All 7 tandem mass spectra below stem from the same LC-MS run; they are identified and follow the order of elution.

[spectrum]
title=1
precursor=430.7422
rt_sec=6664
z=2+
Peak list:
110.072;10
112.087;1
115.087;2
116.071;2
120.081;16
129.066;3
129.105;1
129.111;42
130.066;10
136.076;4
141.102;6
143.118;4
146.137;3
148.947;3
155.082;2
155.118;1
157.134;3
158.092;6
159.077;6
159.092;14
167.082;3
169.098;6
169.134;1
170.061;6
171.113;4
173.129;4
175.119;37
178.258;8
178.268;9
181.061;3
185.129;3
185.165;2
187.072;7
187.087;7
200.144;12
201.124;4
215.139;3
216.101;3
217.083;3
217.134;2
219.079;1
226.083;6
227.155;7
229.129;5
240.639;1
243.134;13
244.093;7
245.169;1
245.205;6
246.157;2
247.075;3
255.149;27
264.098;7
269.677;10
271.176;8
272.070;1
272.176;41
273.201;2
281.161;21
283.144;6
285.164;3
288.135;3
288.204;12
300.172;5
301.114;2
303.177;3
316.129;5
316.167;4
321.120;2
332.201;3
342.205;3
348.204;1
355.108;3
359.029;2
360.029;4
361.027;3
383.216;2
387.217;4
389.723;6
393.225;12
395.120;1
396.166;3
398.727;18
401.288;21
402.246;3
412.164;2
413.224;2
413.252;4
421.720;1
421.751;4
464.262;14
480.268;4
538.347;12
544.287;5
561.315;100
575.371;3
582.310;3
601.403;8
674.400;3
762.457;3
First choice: WLPAFAR (near certain)
Precursor error: -0.7 ppm | Intensity explained: 39% | Backbone bonds with an ion: 6 of 6
Identified fragments: immonium R-NH3 (112.087) | immonium F (120.081) | y1-NH3 (158.092) | immonium W (159.092) | y1 (175.119) | y2-NH3 (229.129) | y2 (246.157) | a2 (272.176) | y5^2 (281.161) | b2 (300.172) | PAF internal (316.167) | y3 (393.225) | y4 (464.262) | y5-NH3 (544.287) | y5 (561.315) | y6 (674.400)

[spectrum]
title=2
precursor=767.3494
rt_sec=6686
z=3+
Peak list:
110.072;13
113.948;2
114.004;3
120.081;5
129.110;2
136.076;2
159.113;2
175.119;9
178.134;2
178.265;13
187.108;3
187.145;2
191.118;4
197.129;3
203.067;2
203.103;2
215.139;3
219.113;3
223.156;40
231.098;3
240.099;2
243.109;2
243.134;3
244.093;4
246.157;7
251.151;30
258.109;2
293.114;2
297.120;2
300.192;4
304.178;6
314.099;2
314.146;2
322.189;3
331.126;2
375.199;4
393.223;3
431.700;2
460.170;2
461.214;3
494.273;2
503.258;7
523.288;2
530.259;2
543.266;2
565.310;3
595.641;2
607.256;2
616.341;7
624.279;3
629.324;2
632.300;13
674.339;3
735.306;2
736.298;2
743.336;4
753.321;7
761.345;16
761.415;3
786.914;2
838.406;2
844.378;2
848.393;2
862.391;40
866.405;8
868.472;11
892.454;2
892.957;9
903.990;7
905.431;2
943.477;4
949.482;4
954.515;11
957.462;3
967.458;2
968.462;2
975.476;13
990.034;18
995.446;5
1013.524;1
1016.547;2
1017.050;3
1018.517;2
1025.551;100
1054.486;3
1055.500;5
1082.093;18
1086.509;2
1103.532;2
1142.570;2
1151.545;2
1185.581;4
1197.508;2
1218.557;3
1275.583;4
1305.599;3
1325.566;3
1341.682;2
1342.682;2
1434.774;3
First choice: FAGGQYEIESDQLTEEQEAR (near certain)
Precursor error: +1.0 ppm | Intensity explained: 32% | Backbone bonds with an ion: 16 of 19
Identified fragments: immonium F (120.081) | immonium Y (136.076) | y1 (175.119) | a2 (191.118) | b2 (219.113) | GGQ internal (243.109) | y2 (246.157) | AGGQ internal (314.146) | SDQ internal (331.126) | y3 (375.199) | y7^2 (431.700) | ESDQ internal (460.170) | b5 (461.214) | y4 (503.258) | y9-H2O^2 (543.266) | b6-NH3 (607.256) | b6 (624.279) | y5 (632.300) | b7-H2O (735.306) | b7-NH3 (736.298) | y6-H2O (743.336) | b7 (753.321) | y6 (761.345) | a8 (838.406) | y7-H2O (844.378) | b8-H2O (848.393) | y7 (862.391) | b8 (866.405) | y8-H2O (957.462) | a9 (967.458) | y8 (975.476) | b9 (995.446) | y9-NH3 (1086.509) | y9 (1103.532) | b11 (1197.508) | y10 (1218.557) | y11 (1305.599) | b12 (1325.566)

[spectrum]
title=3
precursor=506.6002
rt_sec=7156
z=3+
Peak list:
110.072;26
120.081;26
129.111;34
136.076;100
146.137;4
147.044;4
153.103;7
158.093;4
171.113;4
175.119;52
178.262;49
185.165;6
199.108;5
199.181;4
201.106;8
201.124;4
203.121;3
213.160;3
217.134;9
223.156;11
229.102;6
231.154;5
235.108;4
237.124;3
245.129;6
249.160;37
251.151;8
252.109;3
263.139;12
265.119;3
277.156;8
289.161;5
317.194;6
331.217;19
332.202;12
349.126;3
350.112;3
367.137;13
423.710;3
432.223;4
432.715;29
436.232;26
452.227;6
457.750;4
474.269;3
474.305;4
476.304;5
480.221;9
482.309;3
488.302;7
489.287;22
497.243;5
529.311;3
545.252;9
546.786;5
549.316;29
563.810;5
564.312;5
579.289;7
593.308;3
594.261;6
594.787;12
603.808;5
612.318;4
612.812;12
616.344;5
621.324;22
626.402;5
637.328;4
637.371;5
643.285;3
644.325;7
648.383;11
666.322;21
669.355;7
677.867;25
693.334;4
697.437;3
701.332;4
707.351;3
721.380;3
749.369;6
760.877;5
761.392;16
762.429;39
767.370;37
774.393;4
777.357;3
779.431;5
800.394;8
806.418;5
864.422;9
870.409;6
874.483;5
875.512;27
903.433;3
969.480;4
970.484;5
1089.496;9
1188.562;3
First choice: YLDNHLNVLFNR (near certain)
Precursor error: +0.1 ppm | Intensity explained: 50% | Backbone bonds with an ion: 10 of 11
Identified fragments: immonium H (110.072) | immonium F (120.081) | immonium Y (136.076) | y1-NH3 (158.093) | y1 (175.119) | VL-CO internal (185.165) | VL internal (213.160) | HL-CO internal (223.156) | a2 (249.160) | HL internal (251.151) | NH internal (252.109) | b2 (277.156) | y2 (289.161) | DNH internal (367.137) | y3 (436.232) | NVLF internal (474.269) | LDNH internal (480.221) | y4 (549.316) | y9^2 (563.810) | y9^2 M+1 (564.312) | y10-H2O^2 (612.318) | y10-NH3^2 (612.812) | y10^2 (621.324) | b5 (643.285) | y5 (648.383) | y11-NH3^2 (669.355) | y11^2 (677.867) | y6 (762.429) | b7 (870.409) | y7 (875.512) | b8 (969.480) | b8 M+1 (970.484)

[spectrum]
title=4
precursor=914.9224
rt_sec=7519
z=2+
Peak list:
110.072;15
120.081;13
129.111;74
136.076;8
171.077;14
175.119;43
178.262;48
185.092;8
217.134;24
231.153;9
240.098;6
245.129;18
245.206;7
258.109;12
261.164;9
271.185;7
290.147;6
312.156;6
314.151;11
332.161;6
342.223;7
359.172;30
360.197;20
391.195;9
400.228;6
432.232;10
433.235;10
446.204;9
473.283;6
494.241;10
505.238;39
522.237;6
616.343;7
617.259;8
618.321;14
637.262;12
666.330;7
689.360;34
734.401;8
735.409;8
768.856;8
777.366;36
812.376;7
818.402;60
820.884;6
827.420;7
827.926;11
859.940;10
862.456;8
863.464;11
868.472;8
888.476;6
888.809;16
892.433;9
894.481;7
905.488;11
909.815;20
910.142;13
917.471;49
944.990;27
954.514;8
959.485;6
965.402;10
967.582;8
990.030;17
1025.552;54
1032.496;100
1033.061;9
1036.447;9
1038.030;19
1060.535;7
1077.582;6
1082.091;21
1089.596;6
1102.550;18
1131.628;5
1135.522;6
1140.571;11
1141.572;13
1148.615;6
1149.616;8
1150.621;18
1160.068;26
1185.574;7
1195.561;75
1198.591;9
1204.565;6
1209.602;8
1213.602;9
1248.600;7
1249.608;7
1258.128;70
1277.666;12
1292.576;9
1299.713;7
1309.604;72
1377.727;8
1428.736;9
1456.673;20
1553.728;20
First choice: STSPFNYDVEAINTDR (near certain)
Precursor error: +1.5 ppm | Intensity explained: 44% | Backbone bonds with an ion: 14 of 15
Identified fragments: immonium F (120.081) | immonium Y (136.076) | b2-H2O (171.077) | y1 (175.119) | b3-H2O (258.109) | y2 (290.147) | SPF-H2O internal (314.151) | SPF internal (332.161) | PFN internal (359.172) | y3 (391.195) | SPFN internal (446.204) | y4 (505.238) | PFNY internal (522.237) | b6-NH3 (617.259) | y5 (618.321) | PFNYD internal (637.262) | y6 (689.360) | y13-NH3^2 (768.856) | y13^2 (777.366) | y14-NH3^2 (812.376) | y7 (818.402) | y14^2 (820.884) | y8 (917.471) | y9 (1032.496) | y10 (1195.561) | y11-NH3 (1292.576) | y11 (1309.604) | y12 (1456.673) | y13 (1553.728)

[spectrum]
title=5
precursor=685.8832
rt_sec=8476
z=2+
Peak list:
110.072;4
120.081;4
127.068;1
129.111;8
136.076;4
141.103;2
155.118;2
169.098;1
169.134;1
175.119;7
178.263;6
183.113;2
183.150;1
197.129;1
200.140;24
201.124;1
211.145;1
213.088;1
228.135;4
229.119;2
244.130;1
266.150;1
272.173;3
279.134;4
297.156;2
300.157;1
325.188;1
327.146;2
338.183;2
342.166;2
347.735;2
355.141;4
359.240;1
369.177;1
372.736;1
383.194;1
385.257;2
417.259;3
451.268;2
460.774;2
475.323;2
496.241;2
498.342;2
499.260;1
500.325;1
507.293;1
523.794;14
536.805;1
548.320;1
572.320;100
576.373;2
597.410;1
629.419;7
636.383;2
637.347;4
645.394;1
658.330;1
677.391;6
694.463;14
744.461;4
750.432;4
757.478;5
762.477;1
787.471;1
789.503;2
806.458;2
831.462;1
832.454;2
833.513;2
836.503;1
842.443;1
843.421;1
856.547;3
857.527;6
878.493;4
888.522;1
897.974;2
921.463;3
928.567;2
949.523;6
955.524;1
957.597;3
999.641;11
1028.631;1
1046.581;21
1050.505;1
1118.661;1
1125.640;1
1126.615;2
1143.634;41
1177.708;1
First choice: NIPPAQLWIYR (near certain)
Precursor error: +0.9 ppm | Intensity explained: 59% | Backbone bonds with an ion: 9 of 10
Identified fragments: immonium Y (136.076) | PA-CO internal (141.103) | PA internal (169.098) | y1 (175.119) | IP-CO internal (183.150) | a2 (200.140) | IP internal (211.145) | b2 (228.135) | PPA internal (266.150) | PAQ internal (297.156) | b3 (325.188) | y2 (338.183) | y3 (451.268) | PPAQL internal (507.293) | y8^2 (523.794) | y9^2 (572.320) | y4 (637.347) | y5 (750.432) | y6 (878.493) | y7 (949.523) | y8 (1046.581) | y9-NH3 (1126.615) | y9 (1143.634)

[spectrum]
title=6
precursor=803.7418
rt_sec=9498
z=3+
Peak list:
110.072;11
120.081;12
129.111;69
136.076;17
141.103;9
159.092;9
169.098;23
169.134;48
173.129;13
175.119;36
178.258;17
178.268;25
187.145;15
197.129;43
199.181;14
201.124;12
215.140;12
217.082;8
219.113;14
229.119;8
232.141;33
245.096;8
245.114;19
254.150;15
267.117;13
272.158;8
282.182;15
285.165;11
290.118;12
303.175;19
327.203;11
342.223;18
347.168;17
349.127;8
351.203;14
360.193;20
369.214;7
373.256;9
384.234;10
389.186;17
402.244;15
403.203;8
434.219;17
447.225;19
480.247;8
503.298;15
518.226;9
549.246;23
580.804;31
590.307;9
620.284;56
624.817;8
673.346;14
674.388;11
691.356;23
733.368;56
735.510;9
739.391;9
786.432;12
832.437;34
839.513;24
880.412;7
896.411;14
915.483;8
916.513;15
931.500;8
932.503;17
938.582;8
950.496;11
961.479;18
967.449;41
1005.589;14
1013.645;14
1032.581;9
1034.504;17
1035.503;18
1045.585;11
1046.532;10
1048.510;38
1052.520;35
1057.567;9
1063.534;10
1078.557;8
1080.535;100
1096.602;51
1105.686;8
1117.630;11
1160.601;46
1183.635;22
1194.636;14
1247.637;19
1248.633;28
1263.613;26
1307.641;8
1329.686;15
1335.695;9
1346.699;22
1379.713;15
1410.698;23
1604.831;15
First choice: SLSAEEAHAAIPALSEVLADC(cam)VR (near certain)
Precursor error: +1.2 ppm | Intensity explained: 29% | Backbone bonds with an ion: 13 of 22
Identified fragments: immonium H (110.072) | a2 (173.129) | y1 (175.119) | b2 (201.124) | AIP internal (282.182) | PALS internal (369.214) | y3 (434.219) | y4 (549.246) | y5 (620.284) | b13^2 (624.817) | y6 (733.368) | y7 (832.437) | b9 (896.411) | y8 (961.479) | b10 (967.449) | y9 (1048.510) | b11 (1080.535) | b13 (1248.633) | y12 (1329.686)

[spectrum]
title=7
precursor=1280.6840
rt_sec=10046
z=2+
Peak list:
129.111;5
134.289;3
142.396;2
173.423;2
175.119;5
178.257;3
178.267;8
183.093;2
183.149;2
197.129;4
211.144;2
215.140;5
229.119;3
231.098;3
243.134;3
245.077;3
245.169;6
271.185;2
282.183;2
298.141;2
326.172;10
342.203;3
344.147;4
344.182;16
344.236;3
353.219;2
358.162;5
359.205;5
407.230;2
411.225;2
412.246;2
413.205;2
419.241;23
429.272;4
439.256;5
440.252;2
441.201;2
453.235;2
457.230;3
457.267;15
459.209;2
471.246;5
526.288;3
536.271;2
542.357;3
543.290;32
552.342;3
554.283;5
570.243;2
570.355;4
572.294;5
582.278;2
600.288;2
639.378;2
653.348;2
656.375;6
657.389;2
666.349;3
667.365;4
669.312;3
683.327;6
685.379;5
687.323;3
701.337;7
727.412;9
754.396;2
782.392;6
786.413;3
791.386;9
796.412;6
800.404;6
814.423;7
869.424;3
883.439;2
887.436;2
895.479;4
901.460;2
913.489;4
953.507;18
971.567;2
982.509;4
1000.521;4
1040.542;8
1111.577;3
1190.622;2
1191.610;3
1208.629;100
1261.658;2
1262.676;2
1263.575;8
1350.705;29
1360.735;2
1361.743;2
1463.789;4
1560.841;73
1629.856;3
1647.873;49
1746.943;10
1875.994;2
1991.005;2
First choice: LTELLDEVSPIAAPASPEALPSPSR (near certain)
Precursor error: +4.0 ppm | Intensity explained: 75% | Backbone bonds with an ion: 19 of 24
Identified fragments: y1 (175.119) | PI-CO internal (183.149) | b2-H2O (197.129) | PI internal (211.144) | b2 (215.140) | LD internal (229.119) | TE internal (231.098) | EL internal (243.134) | DE internal (245.077) | PIA internal (282.183) | PEA internal (298.141) | b3-H2O (326.172) | LLD internal (342.203) | DEV internal (344.147) | b3 (344.182) | PIAA internal (353.219) | LDE internal (358.162) | y3 (359.205) | PEAL internal (411.225) | EVSP internal (413.205) | a4 (429.272) | b4-H2O (439.256) | LDEV internal (457.230) | b4 (457.267) | ELLD internal (471.246) | a5 (542.357) | y5 (543.290) | b5-H2O (552.342) | b5 (570.355) | y6 (656.375) | b6-H2O (667.365) | b6 (685.379) | y7 (727.412) | b7-H2O (796.412) | b7 (814.423) | b8-H2O (895.479) | b8 (913.489) | y9 (953.507) | b9-H2O (982.509) | b9 (1000.521) | y10 (1040.542) | y11 (1111.577) | y12-H2O (1190.622) | y12-NH3 (1191.610) | y12 (1208.629) | y13-H2O (1261.658) | y14 (1350.705) | y15 (1463.789) | y16 (1560.841) | y17-H2O (1629.856) | y17 (1647.873) | y18 (1746.943) | y19 (1875.994) | y20 (1991.005)

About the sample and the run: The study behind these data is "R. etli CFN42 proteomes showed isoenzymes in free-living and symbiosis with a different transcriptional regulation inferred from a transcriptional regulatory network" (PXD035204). Species sampled: Rhizobium etli CFN 42. Experimental condition: strain: CFN42; material: free-living cells; setting: free-living culture; time: 6 h growth; medium: minimal medium with ammonium chloride and succinate. Proteolysis was carried out with trypsin. Acquisition: HCD on LTQ.